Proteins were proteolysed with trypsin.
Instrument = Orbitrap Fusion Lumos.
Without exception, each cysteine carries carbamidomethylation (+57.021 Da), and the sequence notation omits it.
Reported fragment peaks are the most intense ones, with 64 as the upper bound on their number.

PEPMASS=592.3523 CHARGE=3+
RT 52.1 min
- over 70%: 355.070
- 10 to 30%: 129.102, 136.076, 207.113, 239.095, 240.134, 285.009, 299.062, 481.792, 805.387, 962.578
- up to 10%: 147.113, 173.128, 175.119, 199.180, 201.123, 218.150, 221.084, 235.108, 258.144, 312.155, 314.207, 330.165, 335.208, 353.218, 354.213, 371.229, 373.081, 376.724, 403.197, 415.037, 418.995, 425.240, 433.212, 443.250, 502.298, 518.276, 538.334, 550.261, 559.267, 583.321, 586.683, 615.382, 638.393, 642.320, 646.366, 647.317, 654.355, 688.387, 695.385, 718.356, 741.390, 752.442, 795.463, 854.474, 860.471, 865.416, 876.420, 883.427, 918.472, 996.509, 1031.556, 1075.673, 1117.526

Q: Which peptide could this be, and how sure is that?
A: EKLESLLPLHLGQVAK
Confidence in the match: confident, 99%

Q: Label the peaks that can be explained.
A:
  147.113 y1
  218.150 y2
  502.298 y5
  615.382 y6
  752.442 y7
  376.724 y7²⁺
  962.578 y9
  481.792 y9²⁺
  538.334 y10²⁺
  638.393 y12²⁺
  258.144 b2
  371.229 b3
  129.102 y1-H2O
  201.123 y2-NH3
  240.134 b2-H2O
  353.218 b3-H2O
  795.463 b7-H2O
  312.155 int(LES-H2O)
  314.207 int(SLL)
  330.165 int(LES)
  443.250 int(LESL)
  646.366 int(PLHLGQ)

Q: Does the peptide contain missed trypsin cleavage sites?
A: 1 missed: after K2.

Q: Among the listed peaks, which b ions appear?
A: b2 and b3.

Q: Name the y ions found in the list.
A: y1, y2, y5, y6, y7, y9, y10 and y12.

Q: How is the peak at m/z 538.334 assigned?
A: The peak at m/z 538.334 is y10²⁺: the last 10 residues (LPLHLGQVAK), charge 2+.